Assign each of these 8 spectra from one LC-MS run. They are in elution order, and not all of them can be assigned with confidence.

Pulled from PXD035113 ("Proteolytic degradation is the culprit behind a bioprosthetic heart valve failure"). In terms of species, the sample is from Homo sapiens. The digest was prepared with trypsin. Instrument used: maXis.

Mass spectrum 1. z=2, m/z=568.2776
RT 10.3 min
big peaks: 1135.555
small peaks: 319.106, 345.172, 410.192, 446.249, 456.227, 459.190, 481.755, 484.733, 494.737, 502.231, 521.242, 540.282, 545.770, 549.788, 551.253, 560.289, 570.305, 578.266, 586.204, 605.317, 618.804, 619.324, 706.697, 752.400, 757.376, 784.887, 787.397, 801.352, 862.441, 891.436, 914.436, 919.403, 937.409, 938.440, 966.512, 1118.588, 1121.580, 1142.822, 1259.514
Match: (cam)-FLENEDRR
Certainty: 0.40
Marked peaks: {"345.172": "y5(2+)", "446.249": "y3", "801.352": "y6-17", "914.436": "y7-17", "1135.555": "precursor"}

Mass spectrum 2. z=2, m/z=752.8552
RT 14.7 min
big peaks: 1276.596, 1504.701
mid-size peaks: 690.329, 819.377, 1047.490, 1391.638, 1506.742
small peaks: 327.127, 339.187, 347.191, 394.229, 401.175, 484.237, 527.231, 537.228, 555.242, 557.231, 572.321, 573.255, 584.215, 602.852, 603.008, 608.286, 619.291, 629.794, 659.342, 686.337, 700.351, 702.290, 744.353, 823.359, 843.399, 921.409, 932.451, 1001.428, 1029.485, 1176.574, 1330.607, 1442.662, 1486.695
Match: IDTQDIEASH(cam)YR
Certainty: 0.70
Marked peaks: {"555.242": "b5-18", "573.255": "b5", "619.291": "y4", "629.794": "y10-18(2+)", "686.337": "b6", "690.329": "y5", "744.353": "precursor-17(2+)", "819.377": "y6", "932.451": "y7", "1029.485": "y8-18", "1047.490": "y8", "1276.596": "y10", "1330.607": "b11", "1391.638": "y11", "1504.701": "precursor"}

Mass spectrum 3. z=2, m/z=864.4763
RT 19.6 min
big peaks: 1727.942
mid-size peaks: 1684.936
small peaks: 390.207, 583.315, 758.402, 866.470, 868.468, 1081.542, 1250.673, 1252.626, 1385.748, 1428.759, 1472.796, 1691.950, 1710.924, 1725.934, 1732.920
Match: VLSPADK(carb)TNVKAAWGK
Certainty: 0.15
Lower-ranked matches: VLSPADKTNVK(carb)AAWGK (0.15)
Marked peaks for the leading candidate: {"390.207": "y3", "583.315": "b6", "758.402": "y14(2+)", "1250.673": "b12-17", "1428.759": "y13", "1727.942": "precursor"}

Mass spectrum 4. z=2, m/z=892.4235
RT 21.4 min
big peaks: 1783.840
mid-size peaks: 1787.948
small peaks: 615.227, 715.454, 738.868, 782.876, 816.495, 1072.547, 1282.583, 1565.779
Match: (cam)-YSFC(cam)TDHTVLVQTR
Certainty: 0.40
Marked peaks: {"615.227": "b4", "715.454": "y6", "738.868": "y12(2+)", "816.495": "y7", "1783.840": "precursor"}

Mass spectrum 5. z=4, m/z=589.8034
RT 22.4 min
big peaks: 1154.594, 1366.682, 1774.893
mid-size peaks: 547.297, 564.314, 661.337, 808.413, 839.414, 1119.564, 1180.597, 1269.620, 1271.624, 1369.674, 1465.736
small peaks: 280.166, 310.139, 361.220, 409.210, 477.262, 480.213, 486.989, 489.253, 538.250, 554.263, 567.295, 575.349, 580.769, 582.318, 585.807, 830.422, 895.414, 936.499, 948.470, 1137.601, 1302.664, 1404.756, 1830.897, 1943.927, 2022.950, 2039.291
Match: QLGLP(ox)GPPDVPDHAAYHPFRR
Certainty: 0.35
Marked peaks: {"310.139": "internal PPD", "409.210": "internal PPDV", "489.253": "y12(3+)", "564.314": "b6-18", "575.349": "y4", "582.318": "b6", "661.337": "b13-18(2+)", "830.422": "y14-18(2+)", "839.414": "y14(2+)", "1154.594": "y9", "1269.620": "y10", "1366.682": "y11", "1465.736": "y12", "1774.893": "y15"}

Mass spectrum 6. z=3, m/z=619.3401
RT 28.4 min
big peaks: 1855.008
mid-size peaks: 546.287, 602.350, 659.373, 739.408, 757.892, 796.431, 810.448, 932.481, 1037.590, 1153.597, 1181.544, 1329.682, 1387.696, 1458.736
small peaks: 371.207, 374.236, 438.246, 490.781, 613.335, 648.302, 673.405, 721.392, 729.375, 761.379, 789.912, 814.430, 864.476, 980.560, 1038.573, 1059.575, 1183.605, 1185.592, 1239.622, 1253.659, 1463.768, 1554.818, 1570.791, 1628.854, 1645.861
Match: no confident match

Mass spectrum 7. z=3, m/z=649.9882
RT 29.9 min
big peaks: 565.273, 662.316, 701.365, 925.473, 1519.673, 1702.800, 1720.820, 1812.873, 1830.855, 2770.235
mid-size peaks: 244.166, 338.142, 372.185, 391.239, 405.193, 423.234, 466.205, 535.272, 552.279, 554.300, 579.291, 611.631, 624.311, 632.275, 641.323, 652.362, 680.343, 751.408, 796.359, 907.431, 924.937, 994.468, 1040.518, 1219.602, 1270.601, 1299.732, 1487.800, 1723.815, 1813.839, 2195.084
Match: VQEAHLTEDQ(-nh3)IFYFPK
Certainty: 0.70
Marked peaks: {"244.166": "y2", "391.239": "y3", "423.234": "internal AHLT", "466.205": "internal QEAH", "554.300": "y4", "565.273": "b5", "624.311": "b11(2+)", "701.365": "y5", "924.937": "y15(2+)", "925.473": "y7", "1040.518": "y8", "1270.601": "y10", "1702.800": "y14-18", "1720.820": "y14", "1830.855": "y15-18"}

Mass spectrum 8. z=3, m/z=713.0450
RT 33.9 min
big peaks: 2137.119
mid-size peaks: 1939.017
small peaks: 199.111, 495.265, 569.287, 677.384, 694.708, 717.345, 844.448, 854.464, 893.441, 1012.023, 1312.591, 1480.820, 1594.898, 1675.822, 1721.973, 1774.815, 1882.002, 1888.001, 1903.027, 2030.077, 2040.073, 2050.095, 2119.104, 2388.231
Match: PTGC(cam)QLQEALLQQERPIR
Certainty: 0.80
Marked peaks: {"199.111": "b2", "1012.023": "y17-17(2+)", "1480.820": "y12", "1721.973": "y14", "1882.002": "y15", "1939.017": "y16", "2040.073": "y17", "2137.119": "precursor"}